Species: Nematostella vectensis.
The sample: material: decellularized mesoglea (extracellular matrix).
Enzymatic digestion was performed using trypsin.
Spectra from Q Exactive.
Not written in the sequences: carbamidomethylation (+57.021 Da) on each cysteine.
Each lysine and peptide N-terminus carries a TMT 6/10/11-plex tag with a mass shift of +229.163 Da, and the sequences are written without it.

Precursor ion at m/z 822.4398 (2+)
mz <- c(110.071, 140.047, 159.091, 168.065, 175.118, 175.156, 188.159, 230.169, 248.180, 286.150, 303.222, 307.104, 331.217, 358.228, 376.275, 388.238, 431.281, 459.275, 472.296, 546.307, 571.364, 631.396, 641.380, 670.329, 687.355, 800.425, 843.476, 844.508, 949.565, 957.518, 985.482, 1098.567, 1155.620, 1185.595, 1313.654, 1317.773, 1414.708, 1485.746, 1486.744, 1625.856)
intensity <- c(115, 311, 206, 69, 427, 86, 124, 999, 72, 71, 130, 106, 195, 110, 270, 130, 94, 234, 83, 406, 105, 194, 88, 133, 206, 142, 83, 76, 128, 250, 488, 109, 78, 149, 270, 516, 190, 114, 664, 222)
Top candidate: TGASLPSNPTWQR
Certainty: secure
Modified residues: only the fixed ones
Mass error: +1.2 ppm
Intensity explained: 56%
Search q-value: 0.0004
Protein match: Uncharacterized protein (NEMVEDRAFT_v1g198667, A7RL30)
Residues: 1660-1672
Measured neutral mass: 1642.865 Da
Order not fixed by the main ion series: P6-S7, P9-T10, W11-Q12
Explained peaks: 175.118 y1; 687.355 y5; 985.482 y8; 1098.567 y9; 1185.595 y10; 1313.654 y12; 331.217 b1; 388.238 b2; 459.275 b3; 546.307 b4; 843.476 b7; 957.518 b8; 1155.620 b10; 286.150 y2-NH3; 670.329 y5-NH3; 641.380 b5-H2O; 303.222 a1; 431.281 a3; 159.091 Imm-W; 230.169 cleaved tag